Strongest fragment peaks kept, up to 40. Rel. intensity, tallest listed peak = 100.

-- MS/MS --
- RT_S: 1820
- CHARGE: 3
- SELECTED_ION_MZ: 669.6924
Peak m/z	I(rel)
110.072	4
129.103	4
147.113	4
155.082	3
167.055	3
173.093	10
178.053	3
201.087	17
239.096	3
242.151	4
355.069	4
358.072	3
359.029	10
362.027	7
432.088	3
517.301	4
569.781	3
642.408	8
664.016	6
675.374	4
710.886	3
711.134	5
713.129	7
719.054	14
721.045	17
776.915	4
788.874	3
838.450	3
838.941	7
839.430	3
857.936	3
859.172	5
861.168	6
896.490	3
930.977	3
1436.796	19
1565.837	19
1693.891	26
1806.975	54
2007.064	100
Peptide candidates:
1) AELQEGARQKLHELQEK (90%)
PTMs: none | Formula: C85H143N27O29 | Calculated monoisotopic mass: 2006.0545 Da | Cleavages seen: 7 of 16 | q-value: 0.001
Marked peaks:
* 2007.06 = precursor
* 1806.98 = y15
* 1693.89 = y14
* 1436.80 = y12
* 1565.84 = y13
* 201.09 = b2
* 173.09 = a2
* 838.94 = y14-NH3 2+
* 664.02 = precursor-NH3 3+
* 129.10 = y1-H2O
* 517.30 = y4
* 110.07 = immonium H
* 147.11 = y1
* 242.15 = int LQ
* 896.49 = y7
* 930.98 = b16 2+
* 838.45 = y14-H2O 2+
* 857.94 = b15-NH3 2+

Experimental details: Sample source (organism): Homo sapiens. Serum from patients with biopsy-confirmed metabolic dysfunction-associated steatotic liver disease (MASLD) and matched healthy controls was profiled by untargeted low molecular weight proteomics and peptidomics. The goal was to find circulating peptides, especially oxidised apolipoprotein fragments, that distinguish MASLD from controls and relate to disease stage and metabolic features. Sample conditions: material: serum. The samples were not digested with a protease. These spectra were measured on Q Exactive.